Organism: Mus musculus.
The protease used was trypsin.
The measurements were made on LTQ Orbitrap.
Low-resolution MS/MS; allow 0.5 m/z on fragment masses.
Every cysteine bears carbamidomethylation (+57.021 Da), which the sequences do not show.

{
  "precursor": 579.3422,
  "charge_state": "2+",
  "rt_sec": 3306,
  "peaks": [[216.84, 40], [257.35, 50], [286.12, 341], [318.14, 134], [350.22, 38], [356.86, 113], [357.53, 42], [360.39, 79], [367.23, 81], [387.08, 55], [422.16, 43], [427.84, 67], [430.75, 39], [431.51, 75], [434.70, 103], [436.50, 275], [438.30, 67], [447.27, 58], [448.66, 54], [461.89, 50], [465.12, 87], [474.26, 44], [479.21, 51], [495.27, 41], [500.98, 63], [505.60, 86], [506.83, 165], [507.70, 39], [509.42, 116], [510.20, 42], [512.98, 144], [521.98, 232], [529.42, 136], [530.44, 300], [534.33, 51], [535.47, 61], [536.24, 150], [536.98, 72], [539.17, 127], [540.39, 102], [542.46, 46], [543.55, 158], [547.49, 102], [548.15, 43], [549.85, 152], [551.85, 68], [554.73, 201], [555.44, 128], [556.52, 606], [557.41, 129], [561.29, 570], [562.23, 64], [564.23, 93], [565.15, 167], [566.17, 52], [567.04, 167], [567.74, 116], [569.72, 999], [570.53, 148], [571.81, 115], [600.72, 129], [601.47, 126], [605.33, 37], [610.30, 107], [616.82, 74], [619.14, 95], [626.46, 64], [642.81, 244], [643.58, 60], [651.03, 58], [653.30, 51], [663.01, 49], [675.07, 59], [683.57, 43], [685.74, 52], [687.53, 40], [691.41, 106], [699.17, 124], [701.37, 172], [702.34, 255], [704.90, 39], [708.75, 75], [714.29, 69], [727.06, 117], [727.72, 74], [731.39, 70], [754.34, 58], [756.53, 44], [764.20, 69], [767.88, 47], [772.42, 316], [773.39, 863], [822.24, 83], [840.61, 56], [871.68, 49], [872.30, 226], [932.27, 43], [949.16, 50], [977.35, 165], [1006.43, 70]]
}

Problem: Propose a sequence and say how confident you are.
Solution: DGLVATAVLHR(+6) (0.99)

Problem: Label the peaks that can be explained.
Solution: b3 at 286.12; y2 at 318.14; b4-H2O at 367.23; b5-H2O at 438.30; y10^2 at 521.98; y4 at 530.44; b6-H2O at 539.17; y5 at 601.47; b7-H2O at 610.30; y6 at 702.34; y7 at 773.39; y8 at 872.30; b10 at 977.35

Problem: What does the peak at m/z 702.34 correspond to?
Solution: m/z 702.34: y6, the last 6 residues (TAVLHR), charge 1+.

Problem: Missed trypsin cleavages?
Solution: Missed sites: 0.

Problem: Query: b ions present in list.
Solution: b3 and b10.

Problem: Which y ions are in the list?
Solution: y2, y4, y5, y6, y7, y8 and y10.